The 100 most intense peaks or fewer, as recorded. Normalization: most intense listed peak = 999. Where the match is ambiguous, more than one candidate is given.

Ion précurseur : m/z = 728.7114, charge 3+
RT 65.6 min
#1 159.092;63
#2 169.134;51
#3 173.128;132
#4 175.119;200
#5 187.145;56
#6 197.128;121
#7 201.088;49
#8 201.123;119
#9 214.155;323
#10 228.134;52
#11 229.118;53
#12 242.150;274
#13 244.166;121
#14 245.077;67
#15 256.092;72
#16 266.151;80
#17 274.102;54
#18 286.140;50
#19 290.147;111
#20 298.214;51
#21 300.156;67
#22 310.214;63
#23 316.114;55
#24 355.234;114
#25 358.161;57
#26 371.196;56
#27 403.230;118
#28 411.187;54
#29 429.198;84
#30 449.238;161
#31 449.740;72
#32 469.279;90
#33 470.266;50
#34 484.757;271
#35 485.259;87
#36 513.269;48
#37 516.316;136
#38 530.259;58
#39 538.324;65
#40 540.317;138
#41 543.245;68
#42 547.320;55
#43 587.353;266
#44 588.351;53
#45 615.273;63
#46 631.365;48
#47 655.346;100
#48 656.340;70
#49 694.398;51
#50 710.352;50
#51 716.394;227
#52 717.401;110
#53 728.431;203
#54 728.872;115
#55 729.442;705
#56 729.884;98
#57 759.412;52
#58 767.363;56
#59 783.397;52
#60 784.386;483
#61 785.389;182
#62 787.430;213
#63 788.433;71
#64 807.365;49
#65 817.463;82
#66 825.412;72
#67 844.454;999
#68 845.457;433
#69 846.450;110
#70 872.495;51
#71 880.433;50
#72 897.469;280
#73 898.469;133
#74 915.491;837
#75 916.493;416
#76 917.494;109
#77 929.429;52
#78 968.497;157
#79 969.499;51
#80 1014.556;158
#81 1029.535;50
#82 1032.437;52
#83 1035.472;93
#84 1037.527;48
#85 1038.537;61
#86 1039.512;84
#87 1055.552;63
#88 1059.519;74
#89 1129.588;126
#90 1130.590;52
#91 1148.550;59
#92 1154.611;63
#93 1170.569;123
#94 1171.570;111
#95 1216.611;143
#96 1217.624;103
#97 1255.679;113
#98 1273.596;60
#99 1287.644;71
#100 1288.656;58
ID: (cam)-ALINADELASDVAGAEALLDR
Match confidence: weak, 50%
Other contenders: -
Matched peaks:
y1+ 175.119
y2+ 290.147
y3+ 403.230
y4+ 516.316
y5+ 587.353
y6+ 716.394
y7+ 787.430
y8+ 844.454
y9+ 915.491
y10+ 1014.556
y11+ 1129.588
y12+ 1216.611
y13+ 1287.644
b2+ 242.150
b3+ 355.234
b4+ 469.279
b5+ 540.317
b6+ 655.346
b7+ 784.386
b8+ 897.469
b9+ 968.497
b10+ 1055.552
b11+ 1170.569
y9-H2O++ 449.238
b7-NH3+ 767.363
b8-NH3+ 880.433
b10-H2O+ 1037.527
a2+ 214.155
internal-AE 201.088
internal-LD-CO 201.123
internal-IN 228.134
internal-LD 229.118
internal-DE 245.077
internal-ASD-H2O 256.092
internal-ASD 274.102
internal-DVA 286.140
internal-ALL 298.214
internal-ADE 316.114
internal-DEL 358.161
internal-ADEL 429.198
y9-H2O++ isotope 449.740
y5+ isotope 588.351
y6+ isotope 717.401
b7+ isotope 785.389
y7+ isotope 788.433
y8+ isotope 845.457
b8+ isotope 898.469
y9+ isotope 916.493
y9+ 2nd isotope 917.494
b9+ isotope 969.499
b10-H2O+ isotope 1038.537
y11+ isotope 1130.590
b11+ isotope 1171.570
y12+ isotope 1217.624
y13+ isotope 1288.656

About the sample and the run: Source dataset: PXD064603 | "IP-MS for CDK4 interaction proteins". Species of origin: Homo sapiens. Experimental condition: strain: HEK-293T; material: cells; genotype: Flag-CDK4 overexpression; treatment: anti-Flag immunoprecipitation; time: 48 h after transfection; extract: Flag M2-agarose pull-down, SDS-PAGE. The protease used was trypsin. The spectra come from Orbitrap Fusion Lumos, and fragmentation was by HCD.